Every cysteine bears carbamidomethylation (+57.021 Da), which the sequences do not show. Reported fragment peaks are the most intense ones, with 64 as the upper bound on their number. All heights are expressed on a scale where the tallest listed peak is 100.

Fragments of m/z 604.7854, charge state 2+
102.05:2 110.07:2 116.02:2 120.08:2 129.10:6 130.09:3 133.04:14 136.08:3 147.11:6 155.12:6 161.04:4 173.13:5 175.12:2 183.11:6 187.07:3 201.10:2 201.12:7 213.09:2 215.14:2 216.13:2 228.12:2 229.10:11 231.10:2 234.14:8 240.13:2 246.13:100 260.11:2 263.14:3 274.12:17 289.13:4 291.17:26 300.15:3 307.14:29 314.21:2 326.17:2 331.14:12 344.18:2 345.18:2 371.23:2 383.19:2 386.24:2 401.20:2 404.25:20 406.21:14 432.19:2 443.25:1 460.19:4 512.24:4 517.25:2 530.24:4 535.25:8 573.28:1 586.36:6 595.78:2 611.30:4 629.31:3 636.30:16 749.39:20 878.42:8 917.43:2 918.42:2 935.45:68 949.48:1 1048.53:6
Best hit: CLGELTEVCK
P(correct): 99%
Molecular formula: C49H85N13O18S2
Mass error: -1.2 ppm
Matched intensity: 72%
Backbone bonds with an ion: 9 of 9
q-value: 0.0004
Observed mass: 1207.556 Da
Order not fixed by the main ion series: none
Fragment matches: 102.05 -> Imm-E, 129.10 -> y1-H2O, 130.09 -> y1-NH3, 133.04 -> a1, 147.11 -> y1, 187.07 -> GE internal, 213.09 -> TE-H2O internal, 215.14 -> LT internal, 231.10 -> TE internal, 246.13 -> a2, 260.11 -> VC internal, 274.12 -> b2, 289.13 -> y2-H2O, 300.15 -> LGE internal, 307.14 -> y2, 326.17 -> ELT-H2O internal, 331.14 -> b3, 344.18 -> ELT internal, 401.20 -> GELT internal, 406.21 -> y3, 432.19 -> a4, 443.25 -> LTEV internal, 460.19 -> b4, 517.25 -> y4-H2O, 535.25 -> y4, 573.28 -> b5, 595.78 -> parent-H2O++, 636.30 -> y5, 749.39 -> y6, 878.42 -> y7, 917.43 -> y8-H2O, 918.42 -> y8-NH3, 935.45 -> y8, 1048.53 -> y9

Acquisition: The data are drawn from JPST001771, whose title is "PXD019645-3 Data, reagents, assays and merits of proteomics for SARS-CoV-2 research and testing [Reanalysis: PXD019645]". Protein digestion was performed with trypsin. Instrument: Orbitrap Fusion Lumos.